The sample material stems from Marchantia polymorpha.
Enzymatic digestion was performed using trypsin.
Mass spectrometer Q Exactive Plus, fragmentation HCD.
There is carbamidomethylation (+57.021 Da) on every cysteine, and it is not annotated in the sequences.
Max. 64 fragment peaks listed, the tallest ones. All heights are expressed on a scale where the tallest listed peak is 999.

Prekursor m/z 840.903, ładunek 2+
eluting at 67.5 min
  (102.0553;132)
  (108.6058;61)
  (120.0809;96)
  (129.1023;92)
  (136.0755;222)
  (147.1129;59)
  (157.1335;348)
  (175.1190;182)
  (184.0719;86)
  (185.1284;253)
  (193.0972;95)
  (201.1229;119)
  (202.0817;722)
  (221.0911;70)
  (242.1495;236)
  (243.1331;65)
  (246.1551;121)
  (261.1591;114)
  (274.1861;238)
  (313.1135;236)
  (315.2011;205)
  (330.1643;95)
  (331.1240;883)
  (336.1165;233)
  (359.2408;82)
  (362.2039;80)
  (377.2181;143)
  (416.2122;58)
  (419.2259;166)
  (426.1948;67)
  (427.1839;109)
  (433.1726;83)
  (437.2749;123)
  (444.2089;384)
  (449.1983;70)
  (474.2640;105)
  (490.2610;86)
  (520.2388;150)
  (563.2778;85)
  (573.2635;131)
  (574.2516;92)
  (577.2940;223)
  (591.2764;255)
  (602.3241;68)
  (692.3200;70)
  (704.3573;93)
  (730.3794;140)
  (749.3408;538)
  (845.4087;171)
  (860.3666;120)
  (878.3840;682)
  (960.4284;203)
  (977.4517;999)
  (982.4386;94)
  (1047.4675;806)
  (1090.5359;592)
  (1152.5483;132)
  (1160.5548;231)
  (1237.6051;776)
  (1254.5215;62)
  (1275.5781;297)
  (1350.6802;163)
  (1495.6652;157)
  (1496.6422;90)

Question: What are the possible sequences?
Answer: NSEIFIVEGDSAGGSAK
Estimated probability: 90%

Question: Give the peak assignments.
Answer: y11 at 977.4517; b3 at 331.1240; y13 at 1237.6051; b2 at 202.0817; y10 at 878.3840; y12 at 1090.5359; y9 at 749.3408; b4 at 444.2089; b5 at 591.2764; b3-H2O at 313.1135; y7 at 577.2940; y11-NH3 at 960.4284; y5 at 419.2259; y14 at 1350.6802; E immonium at 102.0553; b5-H2O at 573.2635; y10-H2O at 860.3666; y2-NH3 at 201.1229; internal IF at 261.1591; b4-NH3 at 427.1839; F immonium at 120.0809; internal SEI at 330.1643; b6 at 704.3573; y1-H2O at 129.1023; b5-NH3 at 574.2516; b2-H2O at 184.0719; y6 at 490.2610; a5 at 563.2778; y4 at 362.2039; y8 at 692.3200; b4-H2O at 426.1948; internal EI at 243.1331; y1 at 147.1129; a4 at 416.2122

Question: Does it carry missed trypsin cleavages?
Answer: Missed cleavages: none.

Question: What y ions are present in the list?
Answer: y1, y4, y5, y6, y7, y8, y9, y10, y11, y12, y13 and y14.

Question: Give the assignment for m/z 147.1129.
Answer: Assignment for m/z 147.1129: y1, i.e. the last residue (K), charge 1+.